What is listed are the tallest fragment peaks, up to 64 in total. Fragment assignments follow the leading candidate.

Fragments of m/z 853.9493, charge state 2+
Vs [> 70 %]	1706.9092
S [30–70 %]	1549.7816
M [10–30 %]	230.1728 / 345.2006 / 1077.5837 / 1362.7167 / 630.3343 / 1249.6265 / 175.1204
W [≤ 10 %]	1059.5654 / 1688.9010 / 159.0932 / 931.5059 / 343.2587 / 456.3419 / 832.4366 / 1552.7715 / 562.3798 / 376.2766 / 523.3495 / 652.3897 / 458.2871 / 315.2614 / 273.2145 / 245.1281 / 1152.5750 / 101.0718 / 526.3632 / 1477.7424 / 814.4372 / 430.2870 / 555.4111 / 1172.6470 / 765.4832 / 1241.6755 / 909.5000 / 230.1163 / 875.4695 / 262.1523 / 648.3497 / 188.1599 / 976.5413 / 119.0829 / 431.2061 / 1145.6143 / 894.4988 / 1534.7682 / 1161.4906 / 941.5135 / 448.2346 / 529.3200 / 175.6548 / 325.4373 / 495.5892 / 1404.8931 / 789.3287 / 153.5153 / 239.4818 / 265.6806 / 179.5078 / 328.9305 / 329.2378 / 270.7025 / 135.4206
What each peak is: y1+ (175.1204), y2+ (262.1523), y3+ (448.2346), y5+ (648.3497), y7+ (875.4695), y8+ (976.5413), y9+ (1077.5837), y11+ (1249.6265), y12+ (1362.7167), b1+ (345.2006), b2+ (458.2871), b4+ (630.3343), b6+ (832.4366), b7+ (931.5059), b8+ (1059.5654), b9+ (1172.6470), y2-NH3+ (245.1281), y3-NH3+ (431.2061), b6-H2O+ (814.4372), b10-H2O+ (1241.6755), a2+ (430.2870), precursor+ (1706.9092), Imm-Q (101.0718), Imm-W (159.0932), intact tag (230.1728)
Suggested sequence: [TMT6plex]-DIGDTTVQLSWSR
Probability: 99%
Modifications: a TMT 6/10/11-plex tag on the N-terminus | Molecular formula: C71[13C]4H120N19[15N]O25 | Monoisotopic mass: 1705.8838 Da | Precursor error: +0.1 ppm | Intensity explained: 62% | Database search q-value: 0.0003 | Stretches of unproven order: G3-D4

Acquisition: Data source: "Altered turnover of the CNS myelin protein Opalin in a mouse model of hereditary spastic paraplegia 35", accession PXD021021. Organism of origin: Mus musculus. The study asks how loss of fatty acid 2-hydroxylase (FA2H), the cause of spastic paraplegia 35, changes the protein make-up of central nervous system myelin. Brain myelin from wild-type and FA2H knockout mice aged 6, 13 and 17 months was compared by TMT-labelled quantitative proteomics. Myelin purified from brain by sucrose gradient; acetone precipitation, DTT reduction, acrylamide alkylation, trypsin digestion, TMTsixplex labelling, OFFGEL fractionation (12 fractions), StageTip desalting; Easy-nLC C18 60 min gradient, Orbitrap Velos HCD top10. Recorded for this sample: material: brain myelin; mixed conditions: wild type and FA2H knockout at 6, 13 and 17 months. The proteins were cleaved with trypsin. The instrument was LTQ Orbitrap Velos. Where isotope peaks gave a fragment's charge, it was converted to its singly charged m/z.